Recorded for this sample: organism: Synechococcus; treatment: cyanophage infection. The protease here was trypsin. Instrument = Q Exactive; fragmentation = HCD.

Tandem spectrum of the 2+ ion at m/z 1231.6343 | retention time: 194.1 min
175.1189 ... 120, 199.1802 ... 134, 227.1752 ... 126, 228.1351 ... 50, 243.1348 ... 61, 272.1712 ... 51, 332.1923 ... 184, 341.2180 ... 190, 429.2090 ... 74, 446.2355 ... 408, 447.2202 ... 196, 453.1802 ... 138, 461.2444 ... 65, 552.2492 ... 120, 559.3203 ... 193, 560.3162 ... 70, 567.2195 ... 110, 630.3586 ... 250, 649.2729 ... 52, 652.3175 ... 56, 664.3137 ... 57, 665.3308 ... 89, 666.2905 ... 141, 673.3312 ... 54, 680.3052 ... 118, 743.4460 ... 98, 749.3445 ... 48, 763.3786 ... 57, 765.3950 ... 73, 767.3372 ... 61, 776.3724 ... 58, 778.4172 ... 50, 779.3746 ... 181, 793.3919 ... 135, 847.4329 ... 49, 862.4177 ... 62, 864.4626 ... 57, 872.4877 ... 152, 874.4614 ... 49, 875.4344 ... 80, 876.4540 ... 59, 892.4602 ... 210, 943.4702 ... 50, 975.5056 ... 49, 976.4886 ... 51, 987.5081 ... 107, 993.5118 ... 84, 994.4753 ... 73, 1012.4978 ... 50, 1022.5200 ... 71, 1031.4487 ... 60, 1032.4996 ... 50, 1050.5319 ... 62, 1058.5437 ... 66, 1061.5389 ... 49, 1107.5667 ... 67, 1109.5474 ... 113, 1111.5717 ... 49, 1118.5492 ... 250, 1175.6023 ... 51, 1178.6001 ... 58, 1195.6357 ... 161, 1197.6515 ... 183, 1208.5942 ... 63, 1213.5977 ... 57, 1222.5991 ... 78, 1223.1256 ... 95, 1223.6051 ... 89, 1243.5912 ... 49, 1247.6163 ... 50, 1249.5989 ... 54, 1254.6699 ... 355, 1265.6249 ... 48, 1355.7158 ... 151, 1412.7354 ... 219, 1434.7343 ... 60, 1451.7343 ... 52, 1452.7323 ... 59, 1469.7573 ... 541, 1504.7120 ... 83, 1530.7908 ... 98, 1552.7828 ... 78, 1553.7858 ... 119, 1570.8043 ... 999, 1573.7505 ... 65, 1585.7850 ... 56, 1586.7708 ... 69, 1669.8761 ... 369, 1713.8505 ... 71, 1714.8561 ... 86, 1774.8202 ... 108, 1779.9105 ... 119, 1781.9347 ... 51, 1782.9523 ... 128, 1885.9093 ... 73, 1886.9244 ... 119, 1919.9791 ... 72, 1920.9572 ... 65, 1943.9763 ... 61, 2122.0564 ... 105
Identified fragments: nothing assigned
Peptide matches: unassigned
Measured neutral mass: 2461.254 Da